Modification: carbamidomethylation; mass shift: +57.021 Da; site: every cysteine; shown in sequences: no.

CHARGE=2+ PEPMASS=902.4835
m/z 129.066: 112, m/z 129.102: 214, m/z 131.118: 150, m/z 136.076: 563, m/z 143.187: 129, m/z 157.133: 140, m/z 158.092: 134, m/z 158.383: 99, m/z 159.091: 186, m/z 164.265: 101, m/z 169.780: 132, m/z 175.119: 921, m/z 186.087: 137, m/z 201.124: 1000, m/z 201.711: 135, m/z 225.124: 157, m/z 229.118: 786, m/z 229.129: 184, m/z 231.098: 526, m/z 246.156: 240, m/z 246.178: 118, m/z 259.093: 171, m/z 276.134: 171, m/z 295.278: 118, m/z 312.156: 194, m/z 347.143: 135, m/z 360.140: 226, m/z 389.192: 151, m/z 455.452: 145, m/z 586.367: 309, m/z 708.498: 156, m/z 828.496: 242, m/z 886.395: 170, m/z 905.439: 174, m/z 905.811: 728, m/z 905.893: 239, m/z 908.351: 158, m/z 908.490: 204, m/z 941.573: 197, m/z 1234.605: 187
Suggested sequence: DLTEEFQILEGGLLAR, 90%
Mass error: +6.1 ppm | Explained intensity: 52% | Bonds covered: 6 of 15 | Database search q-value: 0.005
What each peak is: y1-NH3 at 158.092; y1 at 175.119; a2 at 201.124; b2 at 229.118; y2-NH3 at 229.129; int(TE) at 231.098; y2 at 246.156; int(EE) at 259.093; int(FQ) at 276.134; b3-H2O at 312.156; int(TEE) at 360.140; y6 at 586.367; y8 at 828.496; y9 at 941.573

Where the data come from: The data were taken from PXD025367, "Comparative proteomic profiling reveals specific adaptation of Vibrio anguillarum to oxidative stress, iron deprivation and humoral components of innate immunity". This sample is of Vibrio anguillarum origin. Cultures in LB with 2% salt (LBs20) at 25°C harvested at several OD600 values or grown in M9va with salmon serum; pellet and secretome separated, bead homogenization, TCA precipitation, trypsin digestion, nanoLC-MS/MS on Ultimate 3000 with Q Exactive. The digesting enzyme was trypsin. Peptides were fragmented with HCD and the spectra were recorded on Q Exactive.